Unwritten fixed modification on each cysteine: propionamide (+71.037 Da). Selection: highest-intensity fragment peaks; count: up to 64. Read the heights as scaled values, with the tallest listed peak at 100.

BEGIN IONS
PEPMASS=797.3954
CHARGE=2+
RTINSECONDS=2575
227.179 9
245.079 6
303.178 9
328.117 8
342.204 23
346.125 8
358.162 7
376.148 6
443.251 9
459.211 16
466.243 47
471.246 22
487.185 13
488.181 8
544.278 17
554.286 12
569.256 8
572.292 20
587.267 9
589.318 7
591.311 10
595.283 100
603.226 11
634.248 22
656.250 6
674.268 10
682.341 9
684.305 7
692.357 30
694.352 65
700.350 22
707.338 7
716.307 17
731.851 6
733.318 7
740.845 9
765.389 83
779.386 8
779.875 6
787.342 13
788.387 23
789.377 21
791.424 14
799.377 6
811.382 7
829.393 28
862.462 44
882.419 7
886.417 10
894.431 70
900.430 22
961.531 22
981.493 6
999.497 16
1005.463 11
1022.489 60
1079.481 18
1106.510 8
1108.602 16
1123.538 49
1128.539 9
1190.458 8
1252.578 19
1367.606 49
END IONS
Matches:
#1 ILDETQEAVEYQR: 99%
Mods: none
Elemental formula: C68H108N18O26
Theoretical neutral mass: 1592.7682 Da
Species: Homo sapiens
Peak assignments: 303.178 = y2, 342.204 = b3, 346.125 = internal-DET, 358.162 = internal-LDE, 443.251 = a4, 459.211 = internal-LDET, 466.243 = y3, 471.246 = b4, 554.286 = b5-18, 572.292 = b5, 595.283 = y4, 682.341 = b6-18, 684.305 = y11(2+), 694.352 = y5, 700.350 = b6, 740.845 = y12(2+), 765.389 = y6, 788.387 = precursor-18(2+), 811.382 = b7-18, 829.393 = b7, 882.419 = b8-18, 894.431 = y7, 900.430 = b8, 981.493 = b9-18, 999.497 = b9, 1005.463 = y8-17, 1022.489 = y8, 1106.510 = y9-17, 1123.538 = y9, 1128.539 = b10, 1252.578 = y10, 1367.606 = y11

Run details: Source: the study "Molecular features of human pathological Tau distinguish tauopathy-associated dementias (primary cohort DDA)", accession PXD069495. Derived from Homo sapiens. Sample conditions: material: cerebral cortex; clinical group: Alzheimer disease; extract: sarkosyl-insoluble fraction. The digesting enzyme was trypsin. These spectra were measured on timsTOF Pro.